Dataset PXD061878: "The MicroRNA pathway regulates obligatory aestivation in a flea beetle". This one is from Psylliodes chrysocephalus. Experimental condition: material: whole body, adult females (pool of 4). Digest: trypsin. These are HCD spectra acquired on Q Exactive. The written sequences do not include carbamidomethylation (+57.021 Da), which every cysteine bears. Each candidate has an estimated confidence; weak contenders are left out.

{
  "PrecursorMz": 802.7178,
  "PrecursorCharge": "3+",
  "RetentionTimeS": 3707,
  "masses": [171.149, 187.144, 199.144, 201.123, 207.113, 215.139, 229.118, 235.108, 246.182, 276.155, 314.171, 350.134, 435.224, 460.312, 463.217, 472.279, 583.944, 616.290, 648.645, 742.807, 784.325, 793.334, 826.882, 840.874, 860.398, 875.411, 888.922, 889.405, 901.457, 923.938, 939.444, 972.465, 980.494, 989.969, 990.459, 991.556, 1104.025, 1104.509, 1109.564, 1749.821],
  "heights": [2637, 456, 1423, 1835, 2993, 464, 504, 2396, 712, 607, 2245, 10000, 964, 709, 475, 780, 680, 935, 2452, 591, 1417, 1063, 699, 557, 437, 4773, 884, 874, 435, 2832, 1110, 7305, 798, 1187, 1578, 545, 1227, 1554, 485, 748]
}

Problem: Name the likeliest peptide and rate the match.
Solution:
- SFDIPPPPMEADHAYYDTIVK, probability 0.99

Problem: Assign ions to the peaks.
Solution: {"y2": 246.182, "y4": 460.312, "y9": 1109.564, "y14^2": 826.882, "y15": 1749.821, "y15^2": 875.411, "y16^2": 923.938, "y17^2": 972.465, "b2": 235.108, "b3": 350.134, "b4": 463.217, "a2": 207.113, "a4": 435.224, "int(TI-CO)": 187.144, "int(DI-CO)": 201.123, "int(TI)": 215.139, "int(DI)": 229.118}

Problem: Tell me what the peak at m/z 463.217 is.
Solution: The m/z 463.217 peak is b4, meaning the first 4 residues (SFDI), charge 1+.

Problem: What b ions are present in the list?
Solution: b2, b3 and b4.